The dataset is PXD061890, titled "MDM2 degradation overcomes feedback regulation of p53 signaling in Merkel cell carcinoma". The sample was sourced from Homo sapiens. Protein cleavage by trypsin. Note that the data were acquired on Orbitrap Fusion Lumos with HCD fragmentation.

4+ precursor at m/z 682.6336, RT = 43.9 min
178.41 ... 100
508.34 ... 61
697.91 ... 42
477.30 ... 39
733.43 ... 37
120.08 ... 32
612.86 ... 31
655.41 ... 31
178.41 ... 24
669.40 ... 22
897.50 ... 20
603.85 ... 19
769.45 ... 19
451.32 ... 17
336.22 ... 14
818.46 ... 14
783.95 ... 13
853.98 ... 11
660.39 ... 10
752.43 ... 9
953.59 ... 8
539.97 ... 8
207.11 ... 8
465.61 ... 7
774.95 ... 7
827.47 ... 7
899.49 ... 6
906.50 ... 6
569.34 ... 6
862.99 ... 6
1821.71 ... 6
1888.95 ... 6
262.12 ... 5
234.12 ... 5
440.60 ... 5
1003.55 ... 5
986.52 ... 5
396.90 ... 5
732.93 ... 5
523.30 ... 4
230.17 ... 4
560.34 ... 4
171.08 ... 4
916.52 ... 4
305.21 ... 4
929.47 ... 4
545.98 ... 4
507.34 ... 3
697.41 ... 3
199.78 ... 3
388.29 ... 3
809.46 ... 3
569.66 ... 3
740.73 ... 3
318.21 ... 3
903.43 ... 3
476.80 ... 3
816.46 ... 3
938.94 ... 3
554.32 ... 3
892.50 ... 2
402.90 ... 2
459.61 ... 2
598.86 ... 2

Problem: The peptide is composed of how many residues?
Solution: Residue count: 18.

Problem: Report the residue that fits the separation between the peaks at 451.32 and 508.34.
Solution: Observed difference: 57.02. Matching residue: glycine (G). Residue mass: 57.02.

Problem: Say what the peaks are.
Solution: 451.32 (y1 +K[+304.2071]) | 508.34 (y2 +G) | 655.41 (y3 +F) | 769.45 (y4 +N) | 916.52 (y5 +F) | 1003.55 (y6 +S) | 953.59 (b3 +[+304.2071]-K[+304.2071]TD) | 477.30 (b3^2+) | 569.34 (b5^2+ +PS) | 612.86 (b6^2+ +S) | 669.40 (b7^2+ +L) | 697.91 (b8^2+ +G) | 733.43 (b9^2+ +A) | 783.95 (b10^2+ +T) | 827.47 (b11^2+ +S) | 862.99 (b12^2+ +A) | 906.50 (b13^2+ +S) | 752.43 (y4-NH3) | 899.49 (y5-NH3) | 986.52 (y6-NH3) | 560.34 (b5-H2O^2+) | 603.85 (b6-H2O^2+) | 660.39 (b7-H2O^2+) | 774.95 (b10-H2O^2+) | 818.46 (b11-H2O^2+) | 853.98 (b12-H2O^2+) | 897.50 (b13-H2O^2+) | 234.12 (internal FN-CO) | 262.12 (internal FN) | 120.08 (imm F) | 305.21 (cleaved tag)

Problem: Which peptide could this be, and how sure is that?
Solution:
1) [+304.2071]-K[+304.2071]TDPSSLGATSASFNFGK[+304.2071] | 0.99

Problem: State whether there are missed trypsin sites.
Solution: Total missed: 1 (after K1).